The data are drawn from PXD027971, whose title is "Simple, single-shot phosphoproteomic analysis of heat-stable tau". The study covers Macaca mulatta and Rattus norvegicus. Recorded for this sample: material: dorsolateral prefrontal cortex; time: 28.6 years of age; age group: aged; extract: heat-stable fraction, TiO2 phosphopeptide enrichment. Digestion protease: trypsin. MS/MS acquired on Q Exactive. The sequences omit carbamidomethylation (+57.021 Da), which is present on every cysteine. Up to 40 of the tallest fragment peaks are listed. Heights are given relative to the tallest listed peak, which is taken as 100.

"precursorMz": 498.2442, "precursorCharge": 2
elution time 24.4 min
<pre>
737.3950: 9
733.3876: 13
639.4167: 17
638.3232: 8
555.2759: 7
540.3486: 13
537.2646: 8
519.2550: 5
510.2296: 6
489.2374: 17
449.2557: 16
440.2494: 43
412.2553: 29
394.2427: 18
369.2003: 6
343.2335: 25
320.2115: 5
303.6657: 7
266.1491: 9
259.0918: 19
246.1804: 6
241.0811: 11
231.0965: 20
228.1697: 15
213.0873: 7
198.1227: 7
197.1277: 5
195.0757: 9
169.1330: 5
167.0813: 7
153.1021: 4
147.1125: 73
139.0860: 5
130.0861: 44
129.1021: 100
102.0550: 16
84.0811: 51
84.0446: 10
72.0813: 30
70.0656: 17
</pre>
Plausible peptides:
1) EEVKS(ph)PVK [confident, 99%]
PTMs: phosphorylation on S5 | Backbone bonds with an ion: 6 of 7 | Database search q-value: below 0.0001 | Residues whose order the peaks leave open: none
What each peak is:
<pre>
737.3950: 9 = y6
733.3876: 13 = ?
639.4167: 17 = y6-98
638.3232: 8 = y5
555.2759: 7 = b5-98
540.3486: 13 = y5-98
537.2646: 8 = ?
519.2550: 5 = ?
510.2296: 6 = y4
489.2374: 17 = precursor-18^2
449.2557: 16 = precursor-98^2
440.2494: 43 = ?
412.2553: 29 = y4-98
394.2427: 18 = ?
369.2003: 6 = y6^2
343.2335: 25 = y3
320.2115: 5 = y6-98^2
303.6657: 7 = ?
266.1491: 9 = ?
259.0918: 19 = b2
246.1804: 6 = y2
241.0811: 11 = b2-18
231.0965: 20 = a2
228.1697: 15 = y2-18
213.0873: 7 = ?
198.1227: 7 = ?
197.1277: 5 = internal-PV
195.0757: 9 = ?
169.1330: 5 = internal-PV-28
167.0813: 7 = ?
153.1021: 4 = ?
147.1125: 73 = y1
139.0860: 5 = ?
130.0861: 44 = y1-17
129.1021: 100 = y1-18
102.0550: 16 = a1
84.0811: 51 = immonium K-17
84.0446: 10 = immonium E-18
72.0813: 30 = immonium V
70.0656: 17 = immonium P
</pre>